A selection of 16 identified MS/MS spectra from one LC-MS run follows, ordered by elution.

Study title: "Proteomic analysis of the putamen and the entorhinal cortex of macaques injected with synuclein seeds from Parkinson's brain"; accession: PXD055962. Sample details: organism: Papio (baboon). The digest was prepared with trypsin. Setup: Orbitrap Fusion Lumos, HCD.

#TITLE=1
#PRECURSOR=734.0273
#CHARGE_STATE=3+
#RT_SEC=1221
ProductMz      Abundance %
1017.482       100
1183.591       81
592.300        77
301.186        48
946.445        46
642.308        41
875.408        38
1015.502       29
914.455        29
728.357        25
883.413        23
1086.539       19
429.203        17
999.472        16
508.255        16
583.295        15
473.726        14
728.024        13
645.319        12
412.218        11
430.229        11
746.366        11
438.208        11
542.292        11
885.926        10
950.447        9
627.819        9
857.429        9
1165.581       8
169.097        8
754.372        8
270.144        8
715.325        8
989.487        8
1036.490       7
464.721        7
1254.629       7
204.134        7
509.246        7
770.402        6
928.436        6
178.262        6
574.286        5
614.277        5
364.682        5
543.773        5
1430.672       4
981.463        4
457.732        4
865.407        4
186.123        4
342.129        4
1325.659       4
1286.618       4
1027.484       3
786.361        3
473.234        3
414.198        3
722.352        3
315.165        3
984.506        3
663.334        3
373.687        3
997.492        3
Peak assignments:
  204.134 y2
  301.186 y3
  430.229 y4
  642.308 y6
  770.402 y7
  857.429 y8
  914.455 y9
  457.732 y9^2
  1015.502 y10
  508.255 y10^2
  1086.539 y11
  543.773 y11^2
  1183.591 y12
  592.300 y12^2
  1254.629 y13
  627.819 y13^2
  1325.659 y14
  663.334 y14^2
  1036.490 y22^2
  186.123 b2
  315.165 b3
  473.234 b5
  574.286 b6
  645.319 b7
  746.366 b8
  373.687 b8^2
  875.408 b9
  438.208 b9^2
  946.445 b10
  473.726 b10^2
  1017.482 b11
  509.246 b11^2
  1286.618 b14
  1430.672 b16
  885.926 b19^2
  950.447 b20^2
  1027.484 b22^2
  412.218 y4-H2O
  997.492 y10-H2O
  1165.581 y12-H2O
  583.295 y12-H2O^2
  169.097 b2-NH3
  364.682 b8-H2O^2
  429.203 b9-H2O^2
  928.436 b10-H2O
  464.721 b10-H2O^2
  999.472 b11-H2O
  989.487 a11
  728.024 p-H2O^3
  728.357 p-NH3^3
  270.144 internal PAT
  342.129 internal PDE
  414.198 internal PATGS
  542.292 internal PATGSK
Top hit: KGEGTTATEAAPATGSKPDEPGK [0.99]
Bond coverage: 20 of 22 | Source protein: Neuromodulin (GAP43, A0A8I5N5I7)

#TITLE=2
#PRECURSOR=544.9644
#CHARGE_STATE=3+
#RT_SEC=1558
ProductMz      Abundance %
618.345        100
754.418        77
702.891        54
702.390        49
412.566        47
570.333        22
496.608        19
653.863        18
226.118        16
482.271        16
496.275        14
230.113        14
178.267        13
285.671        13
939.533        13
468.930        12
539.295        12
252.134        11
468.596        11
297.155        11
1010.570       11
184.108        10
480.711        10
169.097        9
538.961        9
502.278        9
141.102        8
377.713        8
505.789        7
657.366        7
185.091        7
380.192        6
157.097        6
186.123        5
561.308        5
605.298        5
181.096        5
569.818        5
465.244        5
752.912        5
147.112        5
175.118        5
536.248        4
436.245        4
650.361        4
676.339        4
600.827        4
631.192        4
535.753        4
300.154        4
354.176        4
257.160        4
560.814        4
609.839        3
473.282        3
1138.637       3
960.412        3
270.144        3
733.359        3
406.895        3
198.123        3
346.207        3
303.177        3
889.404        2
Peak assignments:
  175.118 y1
  303.177 y3
  473.282 y5
  570.333 y6
  285.671 y6^2
  657.366 y7
  754.418 y8
  377.713 y8^2
  939.533 y10
  1010.570 y11
  505.789 y11^2
  1138.637 y12
  569.818 y12^2
  618.345 y13^2
  653.863 y14^2
  702.390 y15^2
  468.596 y15^3
  752.912 y16^2
  502.278 y16^3
  230.113 b3
  560.814 y12-H2O^2
  561.308 y12-NH3^2
  380.192 b5-H2O
  605.298 b7-H2O
  676.339 b8-H2O
  733.359 b9-H2O
  538.961 p-H2O^3
  141.102 internal PA-CO
  157.097 internal PS-CO
  169.097 internal PA
  185.091 internal PS
  186.123 internal GK
  198.123 internal PQ-CO
  226.118 internal PQ
  252.134 internal ATP-H2O
  257.160 internal AGK
  270.144 internal ATP
  297.155 internal APQ
  354.176 internal PQAG
  465.244 internal PAPQA
  482.271 internal PQAGK
  468.930 y15^3 13C
  539.295 p-H2O^3 13C
  702.891 y15^2 13C
Top hit: GATPAPQAGKPSPGLGAR [0.99]
Bond coverage: 13 of 17 | Source protein: Reticulon (RTN1, A0A096NVF6)

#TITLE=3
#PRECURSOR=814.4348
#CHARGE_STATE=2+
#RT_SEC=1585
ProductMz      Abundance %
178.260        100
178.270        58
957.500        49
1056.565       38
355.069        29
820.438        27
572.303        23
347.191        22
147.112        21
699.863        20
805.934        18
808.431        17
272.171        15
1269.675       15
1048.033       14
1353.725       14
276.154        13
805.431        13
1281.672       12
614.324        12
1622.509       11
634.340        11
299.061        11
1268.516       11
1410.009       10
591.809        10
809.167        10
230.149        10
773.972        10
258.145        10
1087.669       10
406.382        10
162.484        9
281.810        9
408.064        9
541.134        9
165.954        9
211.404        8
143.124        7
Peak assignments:
  147.112 y1
  276.154 y2
  347.191 y3
  634.340 y6
  820.438 y8
  957.500 y9
  1056.565 y10
  1269.675 y12
  699.863 y13^2
  230.149 b2
  572.303 b5
  808.431 b7
  591.809 b11^2
  1281.672 b12
  258.145 y2-H2O
  805.431 p-H2O^2
  805.934 p-H2O^2 13C
Top hit: TKENVVHSVTSVAEK [0.99]
Bond coverage: 10 of 14

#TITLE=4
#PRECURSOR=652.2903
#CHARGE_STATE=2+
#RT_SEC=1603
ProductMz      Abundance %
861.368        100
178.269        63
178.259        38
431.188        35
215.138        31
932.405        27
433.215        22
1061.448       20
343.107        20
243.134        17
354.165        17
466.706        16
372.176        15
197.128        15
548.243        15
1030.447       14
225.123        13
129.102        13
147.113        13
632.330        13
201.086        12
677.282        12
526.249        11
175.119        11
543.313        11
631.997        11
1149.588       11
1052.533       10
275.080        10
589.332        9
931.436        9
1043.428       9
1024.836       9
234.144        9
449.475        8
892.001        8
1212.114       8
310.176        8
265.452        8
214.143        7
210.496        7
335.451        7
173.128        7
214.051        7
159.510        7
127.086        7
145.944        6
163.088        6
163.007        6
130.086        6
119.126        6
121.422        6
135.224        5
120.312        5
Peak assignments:
  175.119 y1
  433.215 y4
  548.243 y5
  677.282 y6
  861.368 y8
  431.188 y8^2
  932.405 y9
  466.706 y9^2
  1061.448 y10
  243.134 b2
  372.176 b3
  1043.428 y10-H2O
  225.123 b2-H2O
  354.165 b3-H2O
  215.138 a2
  201.086 internal EA
Top hit: ELEAPSEDNSGR [0.99]
Bond coverage: 7 of 11 | Source protein: Brevican core protein (BCAN, A0A096NDK6)

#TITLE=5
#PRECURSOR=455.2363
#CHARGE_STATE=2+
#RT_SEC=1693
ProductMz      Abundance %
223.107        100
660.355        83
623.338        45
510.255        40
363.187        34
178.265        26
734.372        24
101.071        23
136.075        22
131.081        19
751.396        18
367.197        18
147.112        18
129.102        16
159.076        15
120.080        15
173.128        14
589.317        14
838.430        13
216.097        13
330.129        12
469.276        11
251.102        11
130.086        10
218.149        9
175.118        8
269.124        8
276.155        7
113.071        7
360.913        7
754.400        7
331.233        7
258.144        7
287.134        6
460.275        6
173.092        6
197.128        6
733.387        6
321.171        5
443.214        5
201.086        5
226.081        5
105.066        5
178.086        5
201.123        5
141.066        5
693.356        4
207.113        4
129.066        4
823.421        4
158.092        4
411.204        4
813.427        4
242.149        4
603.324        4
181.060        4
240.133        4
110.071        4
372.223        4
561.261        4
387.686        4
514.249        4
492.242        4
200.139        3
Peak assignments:
  147.112 y1
  276.155 y2
  363.187 y3
  510.255 y4
  623.338 y5
  751.396 y6
  838.430 y7
  159.076 b2
  287.134 b3
  129.102 y1-H2O
  130.086 y1-NH3
  258.144 y2-H2O
  492.242 y4-H2O
  733.387 y6-H2O
  734.372 y6-NH3
  367.197 y6-H2O^2
  411.204 y7-NH3^2
  141.066 b2-H2O
  269.124 b3-H2O
  131.081 a2
  101.071 immonium Q
  120.080 immonium F
Top hit: ASQLFSEK [0.99]
Bond coverage: 7 of 7 | Source protein: SH3 domain containing GRB2 like 3, endophilin A3 (SH3GL3, A0A2I3N7A0)
Likely interfering peptide: SYAEELAK (2+, m/z 455.73): y2 218.149, b2 251.102, y3 331.233, y4 460.275, y5 589.317, y6 660.355, y7 823.421

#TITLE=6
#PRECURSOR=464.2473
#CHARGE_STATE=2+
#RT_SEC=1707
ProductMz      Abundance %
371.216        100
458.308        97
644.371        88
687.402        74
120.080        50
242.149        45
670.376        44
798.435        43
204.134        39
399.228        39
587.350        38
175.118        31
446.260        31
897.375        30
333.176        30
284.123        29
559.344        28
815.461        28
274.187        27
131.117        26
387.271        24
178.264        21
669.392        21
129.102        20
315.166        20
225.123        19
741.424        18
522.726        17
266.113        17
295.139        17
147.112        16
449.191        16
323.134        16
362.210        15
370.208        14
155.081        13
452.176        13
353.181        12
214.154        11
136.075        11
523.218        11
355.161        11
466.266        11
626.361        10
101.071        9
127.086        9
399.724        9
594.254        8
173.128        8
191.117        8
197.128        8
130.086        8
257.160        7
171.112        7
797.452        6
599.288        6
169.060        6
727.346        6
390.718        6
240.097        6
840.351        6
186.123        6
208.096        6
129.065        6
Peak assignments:
  175.118 y1
  274.187 y2
  387.271 y3
  458.308 y4
  587.350 y5
  644.371 y6
  741.424 y7
  371.216 y7^2
  399.724 y8^2
  284.123 b3
  257.160 y2-NH3
  626.361 y6-H2O
  362.210 y7-H2O^2
  390.718 y8-H2O^2
  169.060 b2-H2O
  266.113 b3-H2O
  323.134 b4-H2O
  452.176 b5-H2O
  523.218 b6-H2O
  127.086 internal GP-CO
  155.081 internal GP
  355.161 internal PGEA
Top hit: EGPGEAIVR [0.99]
Bond coverage: 8 of 8 | Source protein: Neural cell adhesion molecule L1 (L1CAM, A9CB47)

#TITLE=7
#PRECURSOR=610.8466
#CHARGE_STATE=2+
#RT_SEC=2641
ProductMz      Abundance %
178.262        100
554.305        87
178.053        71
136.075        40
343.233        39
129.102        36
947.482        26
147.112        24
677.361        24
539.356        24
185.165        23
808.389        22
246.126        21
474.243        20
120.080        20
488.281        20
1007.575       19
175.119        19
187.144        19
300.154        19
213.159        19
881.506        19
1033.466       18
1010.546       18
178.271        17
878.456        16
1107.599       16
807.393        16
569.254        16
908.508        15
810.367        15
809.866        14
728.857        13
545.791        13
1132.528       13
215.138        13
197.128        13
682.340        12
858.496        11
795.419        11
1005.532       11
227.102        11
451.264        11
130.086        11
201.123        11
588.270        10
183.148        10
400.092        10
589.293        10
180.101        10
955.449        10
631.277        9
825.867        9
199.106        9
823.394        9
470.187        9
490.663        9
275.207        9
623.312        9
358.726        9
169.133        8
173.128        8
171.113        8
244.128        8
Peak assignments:
  147.112 y1
  343.233 y3
  539.356 y5
  881.506 y8
  1010.546 y9
  1107.599 y10
  554.305 y10^2
  682.340 b6
  878.456 b8
  129.102 y1-H2O
  130.086 y1-NH3
  545.791 y10-NH3^2
  183.148 a2
  470.187 internal PENE
  569.254 internal PENEV
Top hit: IPENEVPVPVK [0.99]
Bond coverage: 6 of 10 | Source protein: Intersectin-1 (ITSN1, A0A8I5NLW8)

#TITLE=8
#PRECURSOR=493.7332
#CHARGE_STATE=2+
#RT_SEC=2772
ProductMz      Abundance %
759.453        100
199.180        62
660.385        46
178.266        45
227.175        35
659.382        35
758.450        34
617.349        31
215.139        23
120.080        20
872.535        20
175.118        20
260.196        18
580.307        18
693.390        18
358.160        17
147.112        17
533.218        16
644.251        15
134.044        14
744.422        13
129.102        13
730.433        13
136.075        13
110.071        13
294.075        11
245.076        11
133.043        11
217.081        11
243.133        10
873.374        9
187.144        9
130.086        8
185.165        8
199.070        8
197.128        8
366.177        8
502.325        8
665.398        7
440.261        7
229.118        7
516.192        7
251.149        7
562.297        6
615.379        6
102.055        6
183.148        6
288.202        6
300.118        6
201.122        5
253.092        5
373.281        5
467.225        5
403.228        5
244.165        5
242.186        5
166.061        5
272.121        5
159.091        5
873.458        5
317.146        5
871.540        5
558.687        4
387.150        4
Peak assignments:
  134.044 y1
  294.075 y2
  873.374 y7
  215.139 b2
  580.307 b5
  693.390 b6
  197.128 b2-H2O
  562.297 b5-H2O
  187.144 a2
  665.398 a6
  110.071 immonium H
  133.043 immonium C(cam)
Top hit: LTLHDLC[+57.0215]D [0.90]
Bond coverage: 5 of 7 | Source protein: Tropomyosin 3 (A0A2I3NB83)

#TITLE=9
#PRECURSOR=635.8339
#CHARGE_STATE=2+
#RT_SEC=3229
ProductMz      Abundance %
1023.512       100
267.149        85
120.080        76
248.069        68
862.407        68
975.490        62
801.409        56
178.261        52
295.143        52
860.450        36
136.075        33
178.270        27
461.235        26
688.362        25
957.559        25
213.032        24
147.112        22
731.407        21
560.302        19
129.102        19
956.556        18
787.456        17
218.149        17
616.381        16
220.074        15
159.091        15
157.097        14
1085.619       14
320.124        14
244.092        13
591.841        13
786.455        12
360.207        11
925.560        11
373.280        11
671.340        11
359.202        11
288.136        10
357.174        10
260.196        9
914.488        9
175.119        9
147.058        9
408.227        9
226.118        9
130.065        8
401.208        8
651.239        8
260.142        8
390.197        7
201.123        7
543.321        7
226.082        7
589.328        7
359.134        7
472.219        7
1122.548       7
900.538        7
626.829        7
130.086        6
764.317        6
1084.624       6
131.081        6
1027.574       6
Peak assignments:
  175.119 y1
  589.328 y5
  801.409 y7
  401.208 y7^2
  914.488 y8
  1027.574 y9
  244.092 b2
  357.174 b3
  226.082 b2-H2O
  626.829 p-H2O^2
Top hit: QDIIPDVEVSR [0.90]
Bond coverage: 5 of 10 | Source protein: MAP kinase-activating death domain protein (MADD, A0A2I3M899)
Likely interfering peptide: SC[+57.0215]YEDGWLIK (2+, m/z 635.79): y1 147.112, b2 248.069, y2 260.196, y3 373.280, y5 616.381, y6 731.407, y7 860.450, y8 1023.512

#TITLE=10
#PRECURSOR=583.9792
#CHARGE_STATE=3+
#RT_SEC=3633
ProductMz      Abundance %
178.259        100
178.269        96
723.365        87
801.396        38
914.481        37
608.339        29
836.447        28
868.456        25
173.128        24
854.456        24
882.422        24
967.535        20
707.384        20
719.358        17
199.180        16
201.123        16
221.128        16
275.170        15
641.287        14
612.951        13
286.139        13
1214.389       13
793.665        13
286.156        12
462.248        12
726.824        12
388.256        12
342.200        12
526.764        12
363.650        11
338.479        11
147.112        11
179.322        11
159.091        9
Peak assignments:
  147.112 y1
  723.365 y6
  836.447 y7
  462.248 y8^2
  286.156 b2
  914.481 b8
  342.200 internal ILD
Top hit: ERSLARNSILDQYGK [0.90]
Bond coverage: 5 of 14 | Source protein: AT-hook containing transcription factor 1 (AHCTF1, A0A8I5N0C9)

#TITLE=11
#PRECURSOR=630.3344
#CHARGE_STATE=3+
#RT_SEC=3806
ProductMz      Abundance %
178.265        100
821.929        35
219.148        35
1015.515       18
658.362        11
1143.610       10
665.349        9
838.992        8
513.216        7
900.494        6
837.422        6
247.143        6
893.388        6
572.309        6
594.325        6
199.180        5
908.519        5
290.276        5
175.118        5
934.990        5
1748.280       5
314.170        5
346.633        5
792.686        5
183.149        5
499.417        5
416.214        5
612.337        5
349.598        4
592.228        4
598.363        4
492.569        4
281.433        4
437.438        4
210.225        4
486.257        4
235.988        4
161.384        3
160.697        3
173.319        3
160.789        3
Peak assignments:
  175.118 y1
  658.362 y5
  900.494 y7
  1015.515 y8
  1143.610 y9
  572.309 y9^2
  665.349 y10^2
  821.929 y13^2
  247.143 b2
  486.257 b8-H2O^2
  219.148 a2
  314.170 internal AEL
Top hit: FVAELWKDEIQNIQR [0.99]
Bond coverage: 7 of 14 | Source protein: Myosin-10 (MYH10, A0A096P2V3)

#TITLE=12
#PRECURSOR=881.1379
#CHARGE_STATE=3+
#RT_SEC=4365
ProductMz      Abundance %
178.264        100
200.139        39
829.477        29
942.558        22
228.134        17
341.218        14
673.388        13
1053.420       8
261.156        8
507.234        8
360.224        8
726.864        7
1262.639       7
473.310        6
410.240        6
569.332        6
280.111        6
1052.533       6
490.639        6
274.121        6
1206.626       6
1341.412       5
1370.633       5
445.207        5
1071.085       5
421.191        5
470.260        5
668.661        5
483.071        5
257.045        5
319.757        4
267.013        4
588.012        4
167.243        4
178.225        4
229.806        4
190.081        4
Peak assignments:
  261.156 y2
  360.224 y3
  473.310 y4
  673.388 y6
  829.477 y8
  942.558 y9
  1071.085 y19^2
  228.134 b2
  341.218 b3
  200.139 a2
  274.121 internal LC[+57.0215]
  421.191 internal LC[+57.0215]F
  470.260 internal QEVI
Top hit: NILC[+57.0215]FPIKNENQEVIGVAELVNK [0.90]
Bond coverage: 9 of 22 | Source protein: Phosphodiesterase (PDE2A, A0A2I3MVC2)

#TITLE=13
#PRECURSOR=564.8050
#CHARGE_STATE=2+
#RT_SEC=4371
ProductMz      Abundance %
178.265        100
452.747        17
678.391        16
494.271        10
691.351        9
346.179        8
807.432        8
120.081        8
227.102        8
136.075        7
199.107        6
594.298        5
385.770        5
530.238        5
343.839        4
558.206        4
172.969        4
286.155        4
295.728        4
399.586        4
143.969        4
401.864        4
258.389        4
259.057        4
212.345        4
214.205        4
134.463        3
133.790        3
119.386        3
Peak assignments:
  494.271 y4
  678.391 y6
  807.432 y7
  452.747 y8^2
  136.075 immonium Y
Top hit: [-17.0265]-QIPEALGYVR [0.90]
Bond coverage: 4 of 9 | Source protein: Tetratricopeptide repeat protein 7B (TTC7B, A0A2I3NHH9)

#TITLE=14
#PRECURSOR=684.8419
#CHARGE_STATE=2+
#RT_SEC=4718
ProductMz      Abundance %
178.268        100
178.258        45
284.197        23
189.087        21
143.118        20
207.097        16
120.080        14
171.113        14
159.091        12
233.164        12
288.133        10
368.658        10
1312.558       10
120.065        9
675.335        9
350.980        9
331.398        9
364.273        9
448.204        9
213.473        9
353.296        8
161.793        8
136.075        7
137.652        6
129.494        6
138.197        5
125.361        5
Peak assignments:
  120.065 y1
  207.097 y2
  171.113 b2
  284.197 b3
  189.087 y2-H2O
  143.118 a2
  120.080 immonium F
  159.091 immonium W
Top hit: GLLFGTTATWNST [0.90]
Bond coverage: 4 of 12 | Source protein: Glutathione S-transferase (GSTM2, A0A096NEX4)

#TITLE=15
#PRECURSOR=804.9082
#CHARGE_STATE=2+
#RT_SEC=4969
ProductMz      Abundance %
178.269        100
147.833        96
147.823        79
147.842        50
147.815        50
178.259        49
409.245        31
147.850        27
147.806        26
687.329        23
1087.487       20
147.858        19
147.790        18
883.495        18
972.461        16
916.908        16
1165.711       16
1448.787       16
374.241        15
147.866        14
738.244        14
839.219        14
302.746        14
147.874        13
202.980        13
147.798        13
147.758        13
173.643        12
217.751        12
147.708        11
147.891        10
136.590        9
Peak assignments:
  687.329 y6
  972.461 y9
  1087.487 y10
  409.245 b4
Top hit: [-17.0265]-QLLALDAVDPQGEEK [0.90]
Bond coverage: 4 of 14 | Source protein: BAG family molecular chaperone regulator 5 (BAG5, A0A096NJY9)

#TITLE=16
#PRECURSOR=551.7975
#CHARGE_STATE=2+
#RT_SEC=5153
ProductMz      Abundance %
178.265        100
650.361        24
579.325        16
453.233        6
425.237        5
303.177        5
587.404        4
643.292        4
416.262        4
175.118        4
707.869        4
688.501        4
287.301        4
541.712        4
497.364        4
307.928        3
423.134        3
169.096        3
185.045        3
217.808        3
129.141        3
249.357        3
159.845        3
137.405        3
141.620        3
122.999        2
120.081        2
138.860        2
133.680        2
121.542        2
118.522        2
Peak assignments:
  175.118 y1
  303.177 y2
  416.262 y3
  579.325 y4
  650.361 y5
  453.233 b4
  425.237 a4
Top hit: [-17.0265]-QDLLAYLQR [0.99]
Bond coverage: 5 of 8